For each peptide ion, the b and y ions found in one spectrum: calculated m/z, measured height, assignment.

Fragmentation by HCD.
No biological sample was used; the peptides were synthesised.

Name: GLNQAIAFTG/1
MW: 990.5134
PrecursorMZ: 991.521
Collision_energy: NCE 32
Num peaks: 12
171.113 171 b2
177.087 61 y2
285.156 367 b3
324.155 73 y3
413.214 304 b4
484.251 999 b5
508.277 23 y5
579.314 101 y6
597.336 214 b6
707.372 7 y7
815.441 36 b8
916.489 7 b9

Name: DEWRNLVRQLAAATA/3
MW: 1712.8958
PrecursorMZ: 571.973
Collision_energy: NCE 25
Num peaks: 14
191.103 243 y2
245.077 3 b2
262.140 15 y3
333.177 4 y4
407.696 3 b6^2
535.281 6 b8^2
599.310 9 b9^2
655.852 36 b10^2
691.370 148 b11^2
726.889 422 b12^2
735.420 5 y13^2
762.408 999 b13^2
799.942 5 y14^2
812.931 279 b14^2

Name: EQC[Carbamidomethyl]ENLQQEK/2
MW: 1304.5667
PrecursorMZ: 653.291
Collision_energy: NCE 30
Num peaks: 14
147.113 207 y1
258.108 273 b2
276.155 222 y2
404.214 356 y3
418.139 54 b3
524.740 222 y8^2
532.273 402 y4
588.769 47 y9^2
645.357 371 y5
759.400 617 y6
774.309 39 b6
888.442 539 y7
902.367 29 b7
1048.473 999 y8

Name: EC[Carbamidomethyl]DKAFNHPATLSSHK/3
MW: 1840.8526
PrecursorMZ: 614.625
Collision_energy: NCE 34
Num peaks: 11
147.113 535 y1
284.172 230 y2
290.081 151 b2
371.204 161 y3
420.732 469 y8^2
672.367 474 y6
743.405 533 y7
776.897 178 y14^2
840.457 999 y8
865.351 259 b7
1002.410 265 b8

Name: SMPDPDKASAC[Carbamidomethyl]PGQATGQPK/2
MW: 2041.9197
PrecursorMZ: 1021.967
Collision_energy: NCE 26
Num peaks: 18
244.166 149 y2
429.246 22 y4
530.293 15 y5
601.330 33 y6
700.851 81 y14^2
806.891 999 y16^2
842.371 71 b8
883.463 144 y9
912.931 834 y18^2
929.403 21 b9
978.451 34 y19^2
1000.440 215 b10
1043.494 127 y10
1114.531 31 y11
1160.471 67 b11
1201.563 66 y12
1272.600 84 y13
1400.695 24 y14

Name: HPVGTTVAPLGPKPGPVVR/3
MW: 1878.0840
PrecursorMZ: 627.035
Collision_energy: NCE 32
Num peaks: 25
175.119 286 y1
235.119 675 b2
334.187 60 b3
382.208 80 b8^2
425.269 84 y8^2
430.735 47 b9^2
453.780 175 y9^2
527.330 52 y5
558.848 626 y11^2
594.367 277 y12^2
624.383 999 y6
643.901 109 y13^2
692.373 157 b7
694.425 57 y14^2
744.948 104 y15^2
763.410 288 b8
773.459 785 y16^2
822.993 492 y17^2
849.531 365 y8
871.520 467 y18^2
906.552 438 y9
1019.636 129 y10
1030.568 80 b11
1116.689 652 y11
1187.726 147 y12

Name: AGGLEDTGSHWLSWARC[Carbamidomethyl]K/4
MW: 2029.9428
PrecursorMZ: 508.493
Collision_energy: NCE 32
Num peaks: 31
129.066 398 b2
147.113 187 y1
186.087 210 b3
299.171 48 b4
307.143 63 y2
360.684 54 y5^2
404.200 122 y6^2
444.221 81 y10^3
460.742 50 y7^2
463.228 154 y11^3
463.245 154 y3
496.910 240 y12^3
534.282 233 y4
535.253 220 y13^3
553.782 147 y8^2
578.267 109 y14^3
615.962 81 y15^3
622.311 243 y9^2
628.953 23 b17^3
634.969 31 y16^3
653.976 28 y17^3
665.827 115 y10^2
694.338 518 y11^2
720.361 211 y5
744.862 649 y12^2
784.860 67 b15^2
802.375 999 y13^2
807.393 395 y6
866.897 954 y14^2
920.477 171 y7
1106.556 141 y8

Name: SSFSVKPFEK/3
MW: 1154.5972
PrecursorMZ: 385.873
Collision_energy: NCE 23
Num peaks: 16
147.113 114 y1
175.071 229 b2
260.642 48 y4^2
276.155 25 y2
322.140 15 b3
324.689 32 y5^2
374.224 55 y6^2
409.172 11 b4
417.740 501 y7^2
423.224 24 y3
491.274 999 y8^2
520.277 265 y4
534.790 449 y9^2
648.372 133 y5
747.440 88 y6
834.472 114 y7

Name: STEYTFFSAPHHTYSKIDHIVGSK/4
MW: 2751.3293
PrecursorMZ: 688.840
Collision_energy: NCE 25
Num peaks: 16
189.087 371 b2
318.130 206 b3
573.637 206 y15^3
597.316 72 y16^3
626.327 274 y17^3
675.350 581 y18^3
724.373 725 y19^3
758.055 999 y20^3
812.410 868 y21^3
855.424 976 y22^3
859.952 303 y15^2
895.471 66 y16^2
938.987 360 y17^2
1012.521 283 y18^2
1086.055 107 y19^2
1136.579 112 y20^2

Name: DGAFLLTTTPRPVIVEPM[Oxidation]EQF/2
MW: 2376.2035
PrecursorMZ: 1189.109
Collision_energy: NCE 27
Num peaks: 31
166.086 21 y1
173.056 15 b2
244.093 111 b3
294.145 83 y2
391.161 264 b4
423.187 43 y3
504.245 282 b5
570.223 30 y4
617.329 171 b6
667.276 999 y5
718.377 100 b7
791.454 16 b15^2
796.318 95 y6
819.425 19 b8
855.975 9 b16^2
880.948 10 y15^2
895.387 27 y7
920.472 19 b9
937.490 20 y16^2
1008.471 29 y8
1042.540 13 b19^2
1067.566 11 y18^2
1106.570 29 b20^2
1173.626 62 b11
1204.592 12 y10
1369.747 39 b13
1457.746 144 y12
1482.832 43 b14
1558.793 25 y13
1581.900 40 b15
1710.943 29 b16

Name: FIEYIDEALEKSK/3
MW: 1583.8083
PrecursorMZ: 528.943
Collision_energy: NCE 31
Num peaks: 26
147.113 255 y1
181.624 5 y3^2
234.145 237 y2
261.160 529 b2
302.687 76 y5^2
338.205 92 y6^2
362.240 282 y3
390.202 168 b3
402.727 76 y7^2
460.240 211 y8^2
491.282 358 y4
516.782 373 y9^2
553.266 94 b4
598.314 514 y10^2
604.366 460 y5
662.835 999 y11^2
666.350 41 b5
675.404 428 y6
719.377 243 y12^2
781.377 34 b6
804.446 296 y7
910.419 39 b7
919.473 784 y8
1032.557 374 y9
1195.620 83 y10
1324.663 12 y11

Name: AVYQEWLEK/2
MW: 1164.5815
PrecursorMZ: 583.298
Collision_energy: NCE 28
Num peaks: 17
147.113 103 y1
171.113 293 b2
276.155 111 y2
334.176 48 b3
389.239 122 y3
416.714 23 y6^2
462.235 11 b4
498.245 370 y7^2
547.779 19 y8^2
575.319 162 y4
591.277 23 b5
704.361 410 y5
777.357 18 b6
832.420 363 y6
890.441 17 b7
995.483 999 y7
1094.552 19 y8

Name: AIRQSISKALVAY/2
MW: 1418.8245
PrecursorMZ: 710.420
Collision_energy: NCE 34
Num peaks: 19
182.081 166 y1
185.128 188 b2
253.118 158 y2
341.230 118 b3
352.187 19 y3
378.722 17 b7^2
442.769 117 b8^2
469.288 999 b4
478.288 892 b9^2
534.830 364 b10^2
584.364 70 b11^2
619.883 20 b12^2
664.403 8 y6
669.404 470 b6
756.436 326 b7
884.531 219 b8
955.568 195 b9
1068.652 86 b10
1167.721 21 b11

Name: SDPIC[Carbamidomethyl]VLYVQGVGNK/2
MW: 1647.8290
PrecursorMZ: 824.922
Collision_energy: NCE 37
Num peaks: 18
147.113 272 y1
203.066 135 b2
261.156 173 y2
300.119 906 b3
318.177 788 y3
413.203 177 b4
417.246 207 y4
474.267 999 y5
573.234 140 b5
602.326 553 y6
672.302 93 b6
701.394 542 y7
785.386 71 b7
864.457 711 y8
977.541 601 y9
1076.610 275 y10
1236.641 473 y11
1349.725 81 y12